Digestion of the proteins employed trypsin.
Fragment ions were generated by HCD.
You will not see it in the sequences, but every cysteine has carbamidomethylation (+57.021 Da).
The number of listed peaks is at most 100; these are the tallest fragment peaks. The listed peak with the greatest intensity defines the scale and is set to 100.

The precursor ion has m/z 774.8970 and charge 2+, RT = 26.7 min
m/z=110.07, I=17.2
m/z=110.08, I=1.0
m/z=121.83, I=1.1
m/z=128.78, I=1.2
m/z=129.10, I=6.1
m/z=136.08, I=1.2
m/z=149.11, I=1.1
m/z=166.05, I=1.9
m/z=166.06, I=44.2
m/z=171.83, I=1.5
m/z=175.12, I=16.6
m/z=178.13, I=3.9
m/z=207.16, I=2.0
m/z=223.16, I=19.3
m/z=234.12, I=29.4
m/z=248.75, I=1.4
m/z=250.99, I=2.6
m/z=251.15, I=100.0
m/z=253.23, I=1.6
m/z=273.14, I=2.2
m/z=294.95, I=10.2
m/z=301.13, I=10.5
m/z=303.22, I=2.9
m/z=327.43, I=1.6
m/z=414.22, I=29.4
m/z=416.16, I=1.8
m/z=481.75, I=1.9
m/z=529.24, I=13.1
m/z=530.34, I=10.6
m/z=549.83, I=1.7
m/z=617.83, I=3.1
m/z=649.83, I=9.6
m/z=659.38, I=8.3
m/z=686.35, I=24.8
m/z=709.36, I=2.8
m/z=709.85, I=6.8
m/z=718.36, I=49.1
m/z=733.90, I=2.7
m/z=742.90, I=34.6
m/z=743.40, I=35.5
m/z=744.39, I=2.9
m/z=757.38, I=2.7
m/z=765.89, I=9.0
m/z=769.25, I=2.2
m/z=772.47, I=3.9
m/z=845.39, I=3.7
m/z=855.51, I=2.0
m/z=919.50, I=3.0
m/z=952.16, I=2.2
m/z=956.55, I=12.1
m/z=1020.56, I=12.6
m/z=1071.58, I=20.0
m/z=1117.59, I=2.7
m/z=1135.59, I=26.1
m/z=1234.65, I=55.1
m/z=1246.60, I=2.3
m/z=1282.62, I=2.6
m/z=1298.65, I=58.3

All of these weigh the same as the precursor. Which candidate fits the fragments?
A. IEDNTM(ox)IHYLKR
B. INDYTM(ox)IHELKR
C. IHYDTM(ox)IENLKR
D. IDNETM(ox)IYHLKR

Choice C (IHYDTM(ox)IENLKR). Matches (b and y ions) = 4 for A, 4 for B, 14 for C and 4 for D.

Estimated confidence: 0.99
Ion assignments: {"y1+": 175.12, "y2+": 303.22, "y4+": 530.34, "y5+": 659.38, "y6+": 772.47, "y7+": 919.50, "y8+": 1020.56, "y9+": 1135.59, "y10+": 1298.65, "y10++": 649.83, "y11++": 718.36, "b2+": 251.15, "b3+": 414.22, "b4+": 529.24, "y7-CH4SO+": 855.51, "y8-CH4SO+": 956.55, "y9-CH4SO+": 1071.58, "y10-CH4SO+": 1234.65, "y10-CH4SO++": 617.83, "y11-CH4SO++": 686.35, "y11-H2O++": 709.36, "y11-NH3++": 709.85, "a2+": 223.16, "precursor-CH4SO++": 742.90, "precursor-H2O++": 765.89, "internal-HY-CO": 273.14, "internal-HY": 301.13, "internal-HYD": 416.16, "H immonium": 110.07, "Y immonium": 136.08, "precursor-CH4SO++ M+1": 743.40}